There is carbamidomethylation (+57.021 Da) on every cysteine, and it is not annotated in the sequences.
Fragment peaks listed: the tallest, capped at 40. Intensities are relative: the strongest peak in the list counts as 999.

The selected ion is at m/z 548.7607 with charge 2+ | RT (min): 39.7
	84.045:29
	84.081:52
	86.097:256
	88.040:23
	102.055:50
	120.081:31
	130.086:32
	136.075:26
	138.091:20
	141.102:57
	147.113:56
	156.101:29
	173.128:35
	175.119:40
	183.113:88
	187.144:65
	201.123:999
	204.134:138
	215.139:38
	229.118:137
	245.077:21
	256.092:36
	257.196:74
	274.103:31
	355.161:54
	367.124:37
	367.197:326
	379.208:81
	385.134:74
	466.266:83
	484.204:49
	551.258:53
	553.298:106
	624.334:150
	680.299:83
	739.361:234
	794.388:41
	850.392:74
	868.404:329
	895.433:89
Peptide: DLEDASVYGK, probability 0.99
PTMs: none; Monoisotopic mass: 1095.5084 Da; Mass error: -1.4 ppm; Share of listed intensity explained: 75%; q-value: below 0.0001; Observed mass: 1095.507 Da; Order not shown by the fragments: D1-L2
Ion assignments: [(147.113, "y1"), (204.134, "y2"), (367.197, "y3"), (466.266, "y4"), (553.298, "y5"), (624.334, "y6"), (739.361, "y7"), (868.404, "y8"), (229.118, "b2"), (130.086, "y1-17"), (850.392, "y8-18"), (88.040, "a1"), (201.123, "a2"), (245.077, "internal ED"), (256.092, "internal DAS-18"), (274.103, "internal DAS"), (84.045, "E-18 immonium"), (84.081, "K-17 immonium"), (86.097, "L/I immonium"), (102.055, "E immonium"), (136.075, "Y immonium")]

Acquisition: Sample origin: Schistosoma mansoni. The sample: material: esophageal fragment of adult worm; time: adult, 45 days after mouse infection. The sample was digested using trypsin. The measurements were made on Q Exactive HF.